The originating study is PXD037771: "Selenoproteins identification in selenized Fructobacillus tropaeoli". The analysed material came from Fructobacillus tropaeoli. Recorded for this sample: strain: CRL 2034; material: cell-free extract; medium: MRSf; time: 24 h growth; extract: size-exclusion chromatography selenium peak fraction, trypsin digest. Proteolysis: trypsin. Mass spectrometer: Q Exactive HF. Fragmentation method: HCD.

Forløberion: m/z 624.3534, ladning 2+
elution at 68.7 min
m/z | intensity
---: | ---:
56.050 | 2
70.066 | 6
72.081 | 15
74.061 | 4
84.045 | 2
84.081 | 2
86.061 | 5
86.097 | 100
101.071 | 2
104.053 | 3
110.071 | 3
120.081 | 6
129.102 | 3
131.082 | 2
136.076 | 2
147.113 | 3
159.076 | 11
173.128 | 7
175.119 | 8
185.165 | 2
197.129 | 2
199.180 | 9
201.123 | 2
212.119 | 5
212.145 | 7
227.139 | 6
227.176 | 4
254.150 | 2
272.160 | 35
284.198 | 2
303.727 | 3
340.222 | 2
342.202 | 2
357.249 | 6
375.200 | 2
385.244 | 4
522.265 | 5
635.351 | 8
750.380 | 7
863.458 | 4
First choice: TGLILDIFAER (0.99)
Chemical formula: C57H94N14O17; Share of listed intensity explained: 73%; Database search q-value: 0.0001; Protein: GTPase HflX (hflX, A0A3F3H2F8); Position in protein: 110-120; Protein's organism: Fructobacillus tropaeoli; Measured neutral mass: 1246.692 Da
What each peak is:
74.061 a1
84.045 imm(E-H2O)
86.097 imm(L/I)
120.081 imm(F)
131.082 a2
159.076 b2
175.119 y1
199.180 internal LI-CO
227.176 internal LI
254.150 b3-H2O
272.160 b3
284.198 internal GLI
342.202 internal ILD
357.249 a4
375.200 y3
385.244 b4
522.265 y4
635.351 y5
750.380 y6
863.458 y7